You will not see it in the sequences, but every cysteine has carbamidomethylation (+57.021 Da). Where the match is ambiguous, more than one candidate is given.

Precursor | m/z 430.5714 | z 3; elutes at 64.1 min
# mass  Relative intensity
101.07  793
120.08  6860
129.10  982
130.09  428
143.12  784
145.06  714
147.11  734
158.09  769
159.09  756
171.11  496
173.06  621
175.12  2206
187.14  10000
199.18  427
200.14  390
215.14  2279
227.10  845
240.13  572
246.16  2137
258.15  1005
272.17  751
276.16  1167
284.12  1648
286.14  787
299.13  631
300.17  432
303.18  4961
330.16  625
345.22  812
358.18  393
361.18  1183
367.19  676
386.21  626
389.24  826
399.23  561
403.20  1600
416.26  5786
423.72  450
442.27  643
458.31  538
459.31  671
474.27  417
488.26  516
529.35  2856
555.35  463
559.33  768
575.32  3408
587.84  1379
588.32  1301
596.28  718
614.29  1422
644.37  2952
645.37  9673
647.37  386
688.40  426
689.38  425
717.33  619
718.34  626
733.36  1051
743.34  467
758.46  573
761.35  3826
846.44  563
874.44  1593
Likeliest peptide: N(+0.98)GSRPTFLLGAR, firm, 99%
Modifications: deamidation on N1; Formula: C56H92N18O17; Theoretical neutral mass: 1288.6888 Da; Precursor error: +2.8 ppm; Explained intensity: 43%; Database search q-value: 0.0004; Taxon: Bacteroides intestinalis; Measured neutral mass: 1288.692 Da; Order taken from the database: S3-T6
Assignments: 120.08 = immonium F, 416.26 = y4, 303.18 = y3, 761.35 = b7, 529.35 = y5, 175.12 = y1, 246.16 = y2, 874.44 = b8, 614.29 = b6, 587.84 = y11²⁺, 733.36 = a7, 143.12 = int LG-CO, 158.09 = y1-NH3, 559.33 = y10²⁺, 596.28 = b6-H2O, 145.06 = a2, 299.13 = b6-NH3²⁺, 173.06 = b2, 846.44 = a8, 399.23 = y4-NH3, 171.11 = int LG, 743.34 = b7-H2O

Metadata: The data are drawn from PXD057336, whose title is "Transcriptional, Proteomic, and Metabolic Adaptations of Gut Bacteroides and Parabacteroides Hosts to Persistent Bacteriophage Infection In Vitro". The digesting enzyme was trypsin. Acquisition: HCD on Orbitrap Exploris 480.